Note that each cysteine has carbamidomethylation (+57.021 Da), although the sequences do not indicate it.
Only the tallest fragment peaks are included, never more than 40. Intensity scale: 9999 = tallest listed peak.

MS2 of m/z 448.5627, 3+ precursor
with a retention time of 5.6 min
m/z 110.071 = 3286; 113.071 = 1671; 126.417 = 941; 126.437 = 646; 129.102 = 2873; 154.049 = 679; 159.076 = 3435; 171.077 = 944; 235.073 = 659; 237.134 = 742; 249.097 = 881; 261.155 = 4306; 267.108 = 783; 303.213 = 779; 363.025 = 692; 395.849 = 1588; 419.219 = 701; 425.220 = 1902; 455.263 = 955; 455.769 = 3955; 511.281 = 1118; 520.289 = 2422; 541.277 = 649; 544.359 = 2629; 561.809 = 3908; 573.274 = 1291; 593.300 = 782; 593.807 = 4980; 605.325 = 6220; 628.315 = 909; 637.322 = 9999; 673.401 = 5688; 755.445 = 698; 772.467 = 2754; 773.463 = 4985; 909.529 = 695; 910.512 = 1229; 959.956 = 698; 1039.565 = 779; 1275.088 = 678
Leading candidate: ASM[Oxidation]EHVEQIRK
Estimated confidence: secure
Mods: oxidation on M3
Chemical formula: C55H94N18O19S
Theoretical neutral mass: 1342.6663 Da
Intensity explained: 31%
Bonds covered: 6 of 10
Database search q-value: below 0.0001
From protein: inositol-3-phosphate synthase (SMACR_06543, A0A8S8ZXD5)
Measured neutral mass: 1342.666 Da
Stretches of unproven order: A1-S2, M3-E4, Q8-I9, R10-K11
Assigned peaks:
* 110.071 = H immonium
* 129.102 = y1-H2O+
* 159.076 = b2+
* 303.213 = y2+
* 455.263 = y7++
* 511.281 = y8-NH3++
* 544.359 = y4+
* 593.300 = y9++
* 628.315 = y10-NH3++
* 673.401 = y5+
* 755.445 = y6-NH3+
* 772.467 = y6+
* 909.529 = y7+

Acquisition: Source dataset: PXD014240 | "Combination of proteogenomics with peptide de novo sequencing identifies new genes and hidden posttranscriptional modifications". Species sampled: Sordaria macrospora. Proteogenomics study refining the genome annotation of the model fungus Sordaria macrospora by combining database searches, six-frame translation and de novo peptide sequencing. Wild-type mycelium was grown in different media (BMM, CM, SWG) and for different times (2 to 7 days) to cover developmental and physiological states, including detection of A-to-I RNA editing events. Conditions of this sample: strain: R19027 (wild type); genotype: wild type; genome: PRJNA391581; material: mycelium; time: 7 days; medium: BMM liquid medium; method: trypsin digestion, pH 8. Digest: trypsin.